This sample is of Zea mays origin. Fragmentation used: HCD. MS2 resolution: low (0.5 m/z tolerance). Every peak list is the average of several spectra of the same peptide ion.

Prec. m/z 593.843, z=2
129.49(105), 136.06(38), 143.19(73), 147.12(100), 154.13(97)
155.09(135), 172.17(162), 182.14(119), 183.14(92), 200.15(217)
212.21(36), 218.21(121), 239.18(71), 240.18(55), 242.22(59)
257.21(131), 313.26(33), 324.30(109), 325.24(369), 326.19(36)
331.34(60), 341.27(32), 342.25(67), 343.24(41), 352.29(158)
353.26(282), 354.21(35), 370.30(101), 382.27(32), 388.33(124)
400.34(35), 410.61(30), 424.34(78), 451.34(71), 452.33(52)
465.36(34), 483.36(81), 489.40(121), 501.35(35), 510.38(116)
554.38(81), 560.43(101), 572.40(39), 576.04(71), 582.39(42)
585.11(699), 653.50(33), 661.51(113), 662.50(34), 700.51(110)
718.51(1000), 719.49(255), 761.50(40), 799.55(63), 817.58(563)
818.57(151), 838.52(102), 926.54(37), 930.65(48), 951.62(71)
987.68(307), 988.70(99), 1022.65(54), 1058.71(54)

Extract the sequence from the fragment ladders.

Given a precursor m/z of 593.843 and a charge of 2+, the neutral mass equals 1185.671 Da.

In the y series, reading runs from the C-terminus and begins at water plus a proton (19.018):
y1 147.12: +128.10 = K/Q
y2 218.21: +71.09 = A
y3 331.34: +113.13 = L/I
y4 388.33: +56.99 = G
y5 489.40: +101.07 = T
y6 560.43: +71.03 = A
y7 661.51: +101.08 = T
y8 718.51: +57.00 = G
y9 817.58: +99.07 = V
y10 930.65: +113.07 = L/I
y11 987.68: +57.03 = G
y12 1058.71: +71.03 = A
MH+ minus the last y ion: 127.97 = K/Q

b series read N-terminus first; origin at a proton (1.007):
b2 200.15: +199.14 = a gap consistent with A + K/Q
b3 257.21: +57.06 = G
b4 370.30: +113.09 = L/I

With a calculated mass of 1185.672 Da, QAGLVGTATGLAK is the matched peptide. Telling L from I or K from Q takes more than these masses.

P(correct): 99%
Peak labels: 718.51 -> y8, 585.11 -> parent-18^2, 817.58 -> y9, 987.68 -> y11, 353.26 -> b4-17, 719.49 -> y8+i, 200.15 -> b2, 172.17 -> a2, 352.29 -> b4-18, 818.57 -> y9+i, 257.21 -> b3, 388.33 -> y4, 489.40 -> y5, 218.21 -> y2, 182.14 -> b2-18, 661.51 -> y7, 700.51 -> y8-18, 838.52 -> b10-18, 370.30 -> b4, 560.43 -> y6, 147.12 -> y1, 988.70 -> y11+i, 239.18 -> b3-18, 451.34 -> b5-18, 951.62 -> b11-18, 342.25 -> a4, 331.34 -> y3, 1058.71 -> y12, 1022.65 -> b12-18, 930.65 -> y10, 354.21 -> b4-17+i, 662.50 -> y7+i, 313.26 -> y3-18